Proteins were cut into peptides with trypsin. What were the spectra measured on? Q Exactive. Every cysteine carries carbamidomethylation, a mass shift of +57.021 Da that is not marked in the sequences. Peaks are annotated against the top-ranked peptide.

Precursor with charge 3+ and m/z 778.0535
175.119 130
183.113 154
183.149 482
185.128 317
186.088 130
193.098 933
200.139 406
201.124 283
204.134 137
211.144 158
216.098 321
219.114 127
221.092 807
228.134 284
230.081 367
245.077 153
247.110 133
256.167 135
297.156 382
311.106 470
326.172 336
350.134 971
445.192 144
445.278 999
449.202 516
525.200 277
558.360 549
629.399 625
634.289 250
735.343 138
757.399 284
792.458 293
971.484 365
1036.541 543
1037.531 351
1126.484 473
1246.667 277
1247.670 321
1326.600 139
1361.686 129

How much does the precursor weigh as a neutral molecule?
2331.139 Da, which is the difference m/z − 1.00728 multiplied by 3.

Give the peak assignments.
445.278 y4
558.360 y5 +I
629.399 y6 +A
792.458 y7 +Y
1036.541 y9 +DE
1246.667 y11 +PI
1361.686 y12 +D
221.092 b2 +GY
350.134 b3 +E
449.202 b4 +V
193.098 a2
183.149 int PI-CO
185.128 int AI
186.088 int GQ
211.144 int PI
245.077 int DE
247.110 int M(ox)V
311.106 int YM(ox)
326.172 int DPI
525.200 int YM(ox)VD
1247.670 y11 13C

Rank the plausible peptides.
GYEVIYM(ox)VDPIDEYAIGQLK
Match probability: 99%
Other candidates: none